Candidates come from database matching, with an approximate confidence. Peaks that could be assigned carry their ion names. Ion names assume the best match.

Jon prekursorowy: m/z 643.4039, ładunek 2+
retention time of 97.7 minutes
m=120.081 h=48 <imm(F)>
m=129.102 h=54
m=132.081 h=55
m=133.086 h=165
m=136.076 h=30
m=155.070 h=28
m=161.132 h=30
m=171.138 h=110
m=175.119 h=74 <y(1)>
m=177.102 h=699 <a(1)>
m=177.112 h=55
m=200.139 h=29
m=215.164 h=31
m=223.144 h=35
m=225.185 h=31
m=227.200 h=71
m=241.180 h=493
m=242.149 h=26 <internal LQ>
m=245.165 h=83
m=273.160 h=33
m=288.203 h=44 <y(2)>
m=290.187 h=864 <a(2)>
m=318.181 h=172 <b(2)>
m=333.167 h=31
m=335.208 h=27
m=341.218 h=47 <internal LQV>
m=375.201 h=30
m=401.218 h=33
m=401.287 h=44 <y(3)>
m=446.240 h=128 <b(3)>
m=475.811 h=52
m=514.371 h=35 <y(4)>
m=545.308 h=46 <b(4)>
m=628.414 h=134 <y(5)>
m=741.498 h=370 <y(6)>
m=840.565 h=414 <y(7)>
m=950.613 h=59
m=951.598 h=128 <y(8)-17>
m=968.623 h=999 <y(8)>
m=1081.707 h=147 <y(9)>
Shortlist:
  [Carbamidomethyl]-FLQVLNLILR: 80%
Neutral mass: 1284.793 Da

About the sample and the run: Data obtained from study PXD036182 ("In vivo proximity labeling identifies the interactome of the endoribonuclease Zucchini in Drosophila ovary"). This sample is of Drosophila melanogaster origin. Sample details: material: ovary; genotype: transgenic Zucchini-TurboID; treatment: bait: Zucchini-TurboID; extract: streptavidin-enriched biotinylated peptides. Proteins were digested with trypsin. Peptides were fragmented with HCD and the spectra were recorded on Orbitrap Eclipse.